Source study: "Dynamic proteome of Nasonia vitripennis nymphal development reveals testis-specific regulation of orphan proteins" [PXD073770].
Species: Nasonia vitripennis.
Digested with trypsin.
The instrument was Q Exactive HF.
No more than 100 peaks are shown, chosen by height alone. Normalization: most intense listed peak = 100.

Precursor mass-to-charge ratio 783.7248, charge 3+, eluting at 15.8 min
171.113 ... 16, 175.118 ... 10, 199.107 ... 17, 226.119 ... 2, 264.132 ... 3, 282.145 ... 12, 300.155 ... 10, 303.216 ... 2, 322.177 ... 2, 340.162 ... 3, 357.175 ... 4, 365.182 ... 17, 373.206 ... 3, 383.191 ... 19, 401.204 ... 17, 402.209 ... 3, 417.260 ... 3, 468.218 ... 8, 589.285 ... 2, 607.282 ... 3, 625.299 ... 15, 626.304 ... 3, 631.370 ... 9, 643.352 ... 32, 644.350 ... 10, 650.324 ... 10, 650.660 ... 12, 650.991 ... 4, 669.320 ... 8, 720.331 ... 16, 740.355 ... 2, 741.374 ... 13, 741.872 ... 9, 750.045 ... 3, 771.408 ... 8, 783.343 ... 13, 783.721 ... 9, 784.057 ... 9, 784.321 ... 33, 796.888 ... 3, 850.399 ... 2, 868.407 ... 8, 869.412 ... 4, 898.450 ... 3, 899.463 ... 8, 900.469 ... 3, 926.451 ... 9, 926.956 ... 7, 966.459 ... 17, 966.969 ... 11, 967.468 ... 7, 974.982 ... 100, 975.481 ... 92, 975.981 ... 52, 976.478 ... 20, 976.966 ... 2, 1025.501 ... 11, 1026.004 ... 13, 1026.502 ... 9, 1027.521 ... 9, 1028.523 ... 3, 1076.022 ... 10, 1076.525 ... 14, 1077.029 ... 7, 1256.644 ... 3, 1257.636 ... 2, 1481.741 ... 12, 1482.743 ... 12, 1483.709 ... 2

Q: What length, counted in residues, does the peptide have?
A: Length: 21 residues.

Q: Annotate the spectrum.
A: y1 at 175.12, y2 at 303.22, y3 at 417.26, y5 at 643.35, y5 2+ at 322.18, y6 at 771.41, y7 at 899.46, y8 at 1027.52, y10 at 1256.64, y12 at 1481.74, y12 2+ at 741.37, y16 2+ at 926.45, y17 2+ at 974.98, y18 2+ at 1025.50, y19 2+ at 1076.02, b2 at 199.11, b3 at 300.16, b4 at 401.20, b8 at 740.36, b9 at 868.41, y13-NH3 2+ at 796.89, y17-NH3 2+ at 966.46, b3-H2O at 282.15, b4-H2O at 383.19, b9-H2O at 850.40, a2 at 171.11, a4 at 373.21, prec 3+ at 783.72, int. QP at 226.12, int. PGGQ at 340.16, int. TTPG at 357.18, int. PGGQQ at 468.22, b4 isotope at 402.21, y5 isotope at 644.35, y12 2+ isotope at 741.87, prec 3+ isotope at 784.06, b9 isotope at 869.41, y7 isotope at 900.47, y16 2+ isotope at 926.96, y17-NH3 2+ isotope at 966.97, y17-NH3 2+ 2nd isotope at 967.47, y17 2+ isotope at 975.48, y17 2+ 2nd isotope at 975.98, y17 2+ 3rd isotope at 976.48, y18 2+ isotope at 1026.00, y18 2+ 2nd isotope at 1026.50, y8 isotope at 1028.52, y19 2+ isotope at 1076.53, y19 2+ 2nd isotope at 1077.03, y12 isotope at 1482.74

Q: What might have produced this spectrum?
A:
#1 TPTTPGGQQPQTQQQQPENKR [99%]

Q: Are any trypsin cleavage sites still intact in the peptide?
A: The sequence shows 1: after K20.

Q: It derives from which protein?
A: Serine/threonine-protein phosphatase (100118015, A0A7M7IWT6), residues 507 to 527.